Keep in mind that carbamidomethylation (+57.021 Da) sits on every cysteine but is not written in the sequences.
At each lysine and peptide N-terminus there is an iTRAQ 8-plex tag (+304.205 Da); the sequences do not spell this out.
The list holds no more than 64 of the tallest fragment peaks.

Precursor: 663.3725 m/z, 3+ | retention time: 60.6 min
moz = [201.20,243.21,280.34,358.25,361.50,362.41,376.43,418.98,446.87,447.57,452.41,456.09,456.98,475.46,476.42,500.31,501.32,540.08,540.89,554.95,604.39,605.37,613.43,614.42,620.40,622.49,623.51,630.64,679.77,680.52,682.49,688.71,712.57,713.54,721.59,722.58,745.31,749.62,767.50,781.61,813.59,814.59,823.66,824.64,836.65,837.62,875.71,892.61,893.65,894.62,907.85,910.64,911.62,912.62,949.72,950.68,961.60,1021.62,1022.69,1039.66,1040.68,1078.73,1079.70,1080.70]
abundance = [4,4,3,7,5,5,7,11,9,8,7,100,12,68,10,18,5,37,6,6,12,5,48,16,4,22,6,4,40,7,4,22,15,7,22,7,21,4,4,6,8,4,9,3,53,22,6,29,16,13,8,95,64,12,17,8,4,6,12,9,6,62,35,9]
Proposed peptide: AVFVDLEPTVID[Dehydrated]EVR, likely; alternatively AVFVDLEPTVIDE[Dehydrated]VR, unlikely
The site of the modification is ambiguous.
Annotation (top candidate): y8 2+ at 456.09; y8 at 910.64; b2 at 475.46; y8 13C at 911.62; b7 at 1078.73; b5 at 836.65; y5 at 613.43; b10-H2O 2+ at 679.77; b7 2+ at 540.08; b7 13C at 1079.70; y8-H2O at 892.61; b10 2+ at 688.71; b4 at 721.59; b3 at 622.49; b5 13C at 837.62; b11 2+ at 745.31; y4 at 500.31; b6 at 949.72; y8-H2O 13C at 893.65; y5 13C at 614.42; y6 at 712.57; y9-NH3 at 1022.69; b5 2+ at 418.98; b2 13C at 476.42; y8-H2O 2+ at 446.87; y9 at 1039.66; b14 2+ at 907.85; y7 at 813.59; b6 13C at 950.68; b4 13C at 722.58; y6 13C at 713.54; b1 at 376.43; y9 13C at 1040.68; b3 13C at 623.51; y9-H2O at 1021.62; y4 13C at 501.32; y7 13C at 814.59

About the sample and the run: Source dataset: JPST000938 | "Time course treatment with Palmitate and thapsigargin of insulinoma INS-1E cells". Organism of origin: Rattus rattus. The sample: material: INS-1E insulinoma cells; strain: INS-1E. Protease: trypsin. Note that the data were acquired on LTQ Orbitrap Velos with CID fragmentation. Fragment tolerance: 0.5 m/z.